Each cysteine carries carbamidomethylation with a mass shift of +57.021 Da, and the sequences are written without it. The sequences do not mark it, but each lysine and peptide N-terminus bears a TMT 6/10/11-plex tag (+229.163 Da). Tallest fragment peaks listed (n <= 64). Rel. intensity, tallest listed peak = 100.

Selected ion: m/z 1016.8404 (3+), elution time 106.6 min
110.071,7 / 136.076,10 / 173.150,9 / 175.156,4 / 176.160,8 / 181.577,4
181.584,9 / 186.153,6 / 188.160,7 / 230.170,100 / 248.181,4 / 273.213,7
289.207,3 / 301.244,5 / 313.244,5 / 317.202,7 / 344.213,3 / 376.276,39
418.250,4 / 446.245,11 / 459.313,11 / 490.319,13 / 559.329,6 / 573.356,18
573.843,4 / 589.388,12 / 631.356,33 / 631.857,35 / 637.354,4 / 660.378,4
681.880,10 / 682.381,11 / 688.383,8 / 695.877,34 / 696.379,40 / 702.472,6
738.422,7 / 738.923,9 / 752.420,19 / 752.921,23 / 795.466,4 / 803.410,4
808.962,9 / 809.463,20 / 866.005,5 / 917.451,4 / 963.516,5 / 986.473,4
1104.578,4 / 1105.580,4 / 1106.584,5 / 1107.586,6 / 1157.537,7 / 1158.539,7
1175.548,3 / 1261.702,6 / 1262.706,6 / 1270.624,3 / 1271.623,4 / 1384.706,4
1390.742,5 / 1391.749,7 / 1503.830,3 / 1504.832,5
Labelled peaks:
376.276  y1
637.354  y3
317.202  b1
446.245  b2
559.329  b3
660.378  b4
573.843  b6++
1261.702  b7
631.356  b7++
1390.742  b8
695.877  b8++
1503.830  b9
752.420  b9++
808.962  b10++
459.313  y2-CH4SO
573.356  y3-CH4SO
688.383  y4-CH4SO
803.410  y5-CH4SO
917.451  y6-CH4SO
289.207  a1
418.250  a2
230.170  tag ion
631.857  b7++ 13C
696.379  b8++ 13C
752.921  b9++ 13C
1262.706  b7 13C
1391.749  b8 13C
1504.832  b9 13C
Leading candidate: SELTKEDEILLGNS[Phospho]NDDNM[Oxidation]K, 0.98
Mods: phosphorylation on S14 and oxidation on M19
Chemical formula: C116[13C]12H214N28[15N]3O49PS
Theoretical neutral mass: 3047.4979 Da
Bonds covered: 11 of 19
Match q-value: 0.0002
Taxon: Plasmodium falciparum
Measured neutral mass: 3047.499 Da
Residues the ladder does not order: K5-E6, L11-D17, N18-M19

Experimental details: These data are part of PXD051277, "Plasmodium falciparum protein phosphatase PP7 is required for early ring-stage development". Origin (species): Plasmodium falciparum 3D7. Recorded for this sample: strain: 3D7 DiCre PP7-HA:loxP; material: schizonts (saponin-lysed parasite pellet); medium: RPMI 1640 with Albumax II in human erythrocytes; extract: SMOAC phosphopeptide enrichment, basic reversed-phase fractionation; tmt channels: vehicle (DMSO) vs rapamycin-induced PP7 disruption, 5 each; fraction: fraction 4. The proteins had been digested by trypsin. Spectra were recorded on Orbitrap Eclipse using HCD fragmentation.